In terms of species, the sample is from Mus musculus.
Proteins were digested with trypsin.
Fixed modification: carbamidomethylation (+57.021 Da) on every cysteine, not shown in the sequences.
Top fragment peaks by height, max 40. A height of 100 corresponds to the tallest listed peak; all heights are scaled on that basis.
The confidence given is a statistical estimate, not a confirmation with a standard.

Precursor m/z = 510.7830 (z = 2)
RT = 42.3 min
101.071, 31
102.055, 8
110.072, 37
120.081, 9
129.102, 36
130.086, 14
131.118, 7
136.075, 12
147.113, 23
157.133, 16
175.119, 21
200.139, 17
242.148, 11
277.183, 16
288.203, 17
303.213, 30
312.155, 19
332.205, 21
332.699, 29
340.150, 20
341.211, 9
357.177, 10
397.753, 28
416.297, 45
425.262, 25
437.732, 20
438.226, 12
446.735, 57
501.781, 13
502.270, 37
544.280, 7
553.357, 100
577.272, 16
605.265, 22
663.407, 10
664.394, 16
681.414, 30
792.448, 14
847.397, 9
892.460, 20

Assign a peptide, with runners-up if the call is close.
{"(pyro)-QDIQHLRK": "secure, 99%"}

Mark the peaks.
y4 at 553.357, y3 at 416.297, imm(H) at 110.072, precursor-NH3 2+ at 502.270, y1-H2O at 129.102, imm(Q) at 101.071, y2 at 303.213, y5 at 681.414, y5-NH3 2+ at 332.699, y6 2+ at 397.753, y1 at 147.113, b5 at 605.265, b3 at 340.150, b7 2+ at 437.732, a3 at 312.155, y5-NH3 at 664.394, a5 at 577.272, y4 2+ at 277.183, y1-NH3 at 130.086, precursor-H2O 2+ at 501.781, IQ internal at 242.148, DIQ internal at 357.177, y5 2+ at 341.211